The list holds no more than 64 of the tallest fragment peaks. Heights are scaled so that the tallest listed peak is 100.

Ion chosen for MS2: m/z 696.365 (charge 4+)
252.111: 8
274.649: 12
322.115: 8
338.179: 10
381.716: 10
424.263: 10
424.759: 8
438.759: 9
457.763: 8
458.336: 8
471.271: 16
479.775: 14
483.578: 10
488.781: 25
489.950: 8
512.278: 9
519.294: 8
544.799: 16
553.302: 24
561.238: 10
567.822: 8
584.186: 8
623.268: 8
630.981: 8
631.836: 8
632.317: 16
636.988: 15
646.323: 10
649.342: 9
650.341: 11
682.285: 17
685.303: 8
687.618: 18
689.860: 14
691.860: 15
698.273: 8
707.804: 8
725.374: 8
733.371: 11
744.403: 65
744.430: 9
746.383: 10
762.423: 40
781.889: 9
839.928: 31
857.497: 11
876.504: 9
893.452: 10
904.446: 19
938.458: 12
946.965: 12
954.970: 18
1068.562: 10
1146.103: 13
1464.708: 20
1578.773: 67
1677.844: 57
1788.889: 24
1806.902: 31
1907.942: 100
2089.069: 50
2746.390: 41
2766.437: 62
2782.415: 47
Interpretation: QINHVGLITEVNSDEIKFVHSSTSK
How sure: 0.90
Modifications: none
Formula: C121H196N34O41
Intensity explained: 39%
Bond coverage: 8 of 24
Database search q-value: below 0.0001
Explained peaks:
y6 646.323
y11++ 631.836
y14 1578.773
y15 1677.844
y16 1806.902
y17 1907.942
b6 649.342
b7 762.423
b7++ 381.716
b9++ 488.781
b10++ 553.302
y16-H2O 1788.889
b3-H2O 338.179
b6-NH3 632.317
b8-H2O 857.497
b9-H2O++ 479.775
parent-H2O++++ 691.860
internal NH 252.111

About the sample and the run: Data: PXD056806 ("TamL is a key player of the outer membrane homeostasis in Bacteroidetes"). The sample derives from Flavobacterium johnsoniae. Sample conditions: medium: CYE medium. Protein cleavage by trypsin. The spectra were recorded on timsTOF Pro.